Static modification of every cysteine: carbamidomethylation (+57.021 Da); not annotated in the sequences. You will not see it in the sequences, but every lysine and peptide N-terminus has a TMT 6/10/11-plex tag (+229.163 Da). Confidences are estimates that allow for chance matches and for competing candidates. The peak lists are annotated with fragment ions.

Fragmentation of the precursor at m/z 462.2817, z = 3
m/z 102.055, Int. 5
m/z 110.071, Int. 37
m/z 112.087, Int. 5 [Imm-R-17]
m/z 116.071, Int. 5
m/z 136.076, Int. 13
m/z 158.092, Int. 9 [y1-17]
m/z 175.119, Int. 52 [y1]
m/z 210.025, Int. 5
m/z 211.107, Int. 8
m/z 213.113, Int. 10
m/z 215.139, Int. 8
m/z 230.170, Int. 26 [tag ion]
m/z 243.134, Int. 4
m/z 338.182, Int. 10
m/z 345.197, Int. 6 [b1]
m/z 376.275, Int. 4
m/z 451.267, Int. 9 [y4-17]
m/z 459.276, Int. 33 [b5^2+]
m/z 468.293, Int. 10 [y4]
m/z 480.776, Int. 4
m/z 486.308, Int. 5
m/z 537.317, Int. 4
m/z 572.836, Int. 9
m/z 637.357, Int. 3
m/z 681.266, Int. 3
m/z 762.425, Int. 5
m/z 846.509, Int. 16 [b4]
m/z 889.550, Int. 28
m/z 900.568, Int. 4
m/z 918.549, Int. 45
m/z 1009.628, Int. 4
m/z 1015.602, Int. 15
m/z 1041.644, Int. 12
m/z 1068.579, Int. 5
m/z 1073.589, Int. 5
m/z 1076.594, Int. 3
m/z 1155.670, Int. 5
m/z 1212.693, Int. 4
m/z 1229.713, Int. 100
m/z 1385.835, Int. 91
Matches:
#1 DKSGAPPVR	confident, 98%
Chemical formula: C55[13C]8H107N15[15N]2O17
Theoretical neutral mass: 1383.8240 Da
Intensity explained: 26%
Backbone bonds with an ion: 4 of 8
Protein match: Nucleoporin NUP35 (NUP35, Q8NFH5)
Protein's organism: Homo sapiens
Precursor neutral mass: 1383.823 Da

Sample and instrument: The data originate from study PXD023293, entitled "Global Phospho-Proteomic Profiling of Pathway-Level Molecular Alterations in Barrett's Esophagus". organism=Homo sapiens. Recorded for this sample: material: esophageal biopsy; multiplexed: Barrett's esophagus, paired adjacent normal and non-Barrett's control biopsies. The enzyme used for digestion was trypsin. Run on Q Exactive HF-X. Processing: isotope clusters collapsed and converted to charge 1; other peaks left as measured.